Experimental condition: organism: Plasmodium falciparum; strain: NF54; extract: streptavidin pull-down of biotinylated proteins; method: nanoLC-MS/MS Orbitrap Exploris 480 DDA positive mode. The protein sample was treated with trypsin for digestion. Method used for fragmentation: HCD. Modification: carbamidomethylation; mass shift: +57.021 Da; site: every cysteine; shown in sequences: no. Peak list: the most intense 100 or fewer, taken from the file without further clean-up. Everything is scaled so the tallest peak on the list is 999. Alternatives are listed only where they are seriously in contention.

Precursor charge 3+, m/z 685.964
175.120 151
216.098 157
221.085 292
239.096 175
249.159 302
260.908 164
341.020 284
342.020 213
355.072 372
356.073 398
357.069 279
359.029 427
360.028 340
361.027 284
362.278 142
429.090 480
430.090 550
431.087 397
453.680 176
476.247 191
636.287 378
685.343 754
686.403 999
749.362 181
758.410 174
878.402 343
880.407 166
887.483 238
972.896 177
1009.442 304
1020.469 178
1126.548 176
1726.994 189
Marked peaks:
a2 249.16
y4 476.25
y5 636.29
y6 749.36
y7 878.40
y8 1009.44
Candidates, best first:
1) IYEAHCCLMEICSQNK (90%)
Modified residues: only the fixed ones
Calculated monoisotopic mass: 2054.8682 Da
Bonds covered: 5 of 15
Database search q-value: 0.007
Measured neutral mass: 2054.870 Da